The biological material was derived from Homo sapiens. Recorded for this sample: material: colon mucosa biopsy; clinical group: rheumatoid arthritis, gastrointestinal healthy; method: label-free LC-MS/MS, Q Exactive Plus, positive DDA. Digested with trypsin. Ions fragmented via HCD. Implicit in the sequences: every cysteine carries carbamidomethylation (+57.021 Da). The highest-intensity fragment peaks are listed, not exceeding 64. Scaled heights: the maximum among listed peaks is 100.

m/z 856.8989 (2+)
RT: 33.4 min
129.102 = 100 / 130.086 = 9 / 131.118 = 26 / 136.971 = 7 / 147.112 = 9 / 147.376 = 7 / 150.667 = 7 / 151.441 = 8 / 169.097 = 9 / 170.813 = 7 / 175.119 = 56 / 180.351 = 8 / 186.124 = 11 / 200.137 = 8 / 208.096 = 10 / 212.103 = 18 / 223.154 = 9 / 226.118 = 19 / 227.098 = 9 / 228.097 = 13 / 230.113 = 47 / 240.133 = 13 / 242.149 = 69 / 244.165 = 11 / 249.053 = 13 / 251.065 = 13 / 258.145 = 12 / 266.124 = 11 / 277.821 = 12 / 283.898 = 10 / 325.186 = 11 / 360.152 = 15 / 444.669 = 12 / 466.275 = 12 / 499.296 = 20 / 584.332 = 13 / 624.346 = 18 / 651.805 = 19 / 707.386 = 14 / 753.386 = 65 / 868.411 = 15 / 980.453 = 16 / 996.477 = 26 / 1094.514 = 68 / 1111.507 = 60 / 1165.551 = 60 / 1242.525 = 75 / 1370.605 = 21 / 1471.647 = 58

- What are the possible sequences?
  LQTQMDQDEGTKYR [0.99]

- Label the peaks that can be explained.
  175.119 [y1], 212.103 [internal-QT-H2O], 230.113 [internal-QT], 242.149 [b2], 325.186 [b3-H2O], 466.275 [y3], 624.346 [y5], 753.386 [y6], 868.411 [y7], 996.477 [y8], 1111.507 [y9], 1242.525 [y10], 1370.605 [y11], 1471.647 [y12]

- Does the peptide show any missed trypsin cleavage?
  1 altogether: after K12.